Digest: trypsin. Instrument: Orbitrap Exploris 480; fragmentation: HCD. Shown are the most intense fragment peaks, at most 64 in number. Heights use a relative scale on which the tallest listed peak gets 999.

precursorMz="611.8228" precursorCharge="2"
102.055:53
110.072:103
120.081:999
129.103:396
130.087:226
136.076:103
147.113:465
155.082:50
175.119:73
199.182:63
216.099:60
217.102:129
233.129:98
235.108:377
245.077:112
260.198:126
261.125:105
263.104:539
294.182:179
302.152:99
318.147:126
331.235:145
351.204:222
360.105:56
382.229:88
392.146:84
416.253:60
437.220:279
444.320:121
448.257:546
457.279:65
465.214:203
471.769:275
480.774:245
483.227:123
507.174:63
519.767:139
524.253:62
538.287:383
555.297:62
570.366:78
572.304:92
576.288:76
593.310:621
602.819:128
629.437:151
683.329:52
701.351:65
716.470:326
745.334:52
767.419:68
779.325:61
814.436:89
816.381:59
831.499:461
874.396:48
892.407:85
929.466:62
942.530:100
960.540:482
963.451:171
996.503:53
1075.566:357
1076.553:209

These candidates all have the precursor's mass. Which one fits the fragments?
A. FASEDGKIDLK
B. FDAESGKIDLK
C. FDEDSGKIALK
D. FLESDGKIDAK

Final answer: C, FDEDSGKIALK. Matched b and y ions stand at 5 for A, 8 for B, 18 for C and 3 for D.

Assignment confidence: secure, 99%
Identified fragments: 102.06 [imm E], 120.08 [imm F], 129.10 [y1-H2O], 130.09 [y1-NH3], 147.11 [y1], 235.11 [a2], 245.08 [internal-DE], 260.20 [y2], 263.10 [b2], 331.24 [y3], 360.11 [internal-DED], 392.15 [b3], 416.25 [y8(2+)], 444.32 [y4], 471.77 [y9-H2O(2+)], 480.77 [y9(2+)], 507.17 [b4], 538.29 [y10(2+)], 602.82 [p-H2O(2+)], 629.44 [y6], 716.47 [y7], 779.33 [b7], 831.50 [y8], 874.40 [b8-H2O], 892.41 [b8], 942.53 [y9-H2O], 960.54 [y9], 963.45 [b9], 1075.57 [y10]